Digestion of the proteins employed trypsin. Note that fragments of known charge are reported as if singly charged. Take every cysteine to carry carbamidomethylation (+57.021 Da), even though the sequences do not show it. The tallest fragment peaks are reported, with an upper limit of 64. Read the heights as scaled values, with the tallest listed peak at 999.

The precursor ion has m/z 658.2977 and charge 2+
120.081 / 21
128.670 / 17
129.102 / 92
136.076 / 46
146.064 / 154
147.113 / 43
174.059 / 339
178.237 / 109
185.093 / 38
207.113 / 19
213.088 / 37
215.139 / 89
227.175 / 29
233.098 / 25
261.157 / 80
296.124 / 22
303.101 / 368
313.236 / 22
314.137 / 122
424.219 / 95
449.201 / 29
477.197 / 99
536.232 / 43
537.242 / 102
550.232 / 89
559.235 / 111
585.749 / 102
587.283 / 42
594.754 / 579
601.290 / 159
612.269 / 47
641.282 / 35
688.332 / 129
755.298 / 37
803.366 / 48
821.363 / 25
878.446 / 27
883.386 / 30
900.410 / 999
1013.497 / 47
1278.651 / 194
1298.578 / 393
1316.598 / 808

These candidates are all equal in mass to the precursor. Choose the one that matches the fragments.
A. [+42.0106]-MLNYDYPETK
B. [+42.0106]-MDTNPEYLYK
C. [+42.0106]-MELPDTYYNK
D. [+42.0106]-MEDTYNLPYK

Option: C; peptide: [+42.0106]-MELPDTYYNK. Matching b and y ions: 2 for A, 2 for B, 10 for C and 4 for D.

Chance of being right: 0.99
Interpreted peaks:
m/z 147.113: y1
m/z 261.157: y2
m/z 424.219: y3
m/z 587.283: y4
m/z 688.332: y5
m/z 803.366: y6
m/z 900.410: y7
m/z 1013.497: y8
m/z 174.059: b1
m/z 303.101: b2
m/z 129.102: y1-H2O
m/z 883.386: y7-NH3
m/z 146.064: a1
m/z 185.093: int PD-CO
m/z 213.088: int PD
m/z 296.124: int PDT-H2O
m/z 314.137: int PDT
m/z 477.197: int PDTY
m/z 136.076: imm Y